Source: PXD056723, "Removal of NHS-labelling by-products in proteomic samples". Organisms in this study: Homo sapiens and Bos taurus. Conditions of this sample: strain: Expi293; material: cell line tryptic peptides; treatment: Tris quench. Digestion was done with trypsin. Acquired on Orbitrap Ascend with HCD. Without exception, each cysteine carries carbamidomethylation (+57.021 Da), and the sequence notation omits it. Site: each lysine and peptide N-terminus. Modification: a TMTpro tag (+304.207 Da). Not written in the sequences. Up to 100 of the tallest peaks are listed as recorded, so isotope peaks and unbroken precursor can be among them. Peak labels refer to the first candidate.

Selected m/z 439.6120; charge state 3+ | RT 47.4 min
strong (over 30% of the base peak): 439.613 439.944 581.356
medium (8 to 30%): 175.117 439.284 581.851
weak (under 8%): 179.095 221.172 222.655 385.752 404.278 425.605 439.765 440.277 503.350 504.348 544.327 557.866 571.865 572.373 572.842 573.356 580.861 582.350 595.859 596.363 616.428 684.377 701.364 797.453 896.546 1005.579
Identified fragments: p^3 at 439.61, p^3 isotope at 439.94, y1 at 175.12, p^3 2nd isotope at 440.28, b1 at 404.28, b2 at 503.35, y3^2 at 222.66, b3 at 616.43, y4 at 573.36, b7^2 at 571.87, y6-NH3 at 797.45, y7-NH3 at 896.55, y5-NH3 at 684.38
Peptide call: VVLQELRR (confident)
Modifications: only the fixed ones
Molecular formula: C52[13C]7H106N16[15N]2O15
Error: -9.0 ppm
Share of listed intensity explained: 65%
Backbone bonds with an ion: 6 of 7
Precursor neutral mass: 1315.814 Da
Order not fixed by the main ion series: L6-R7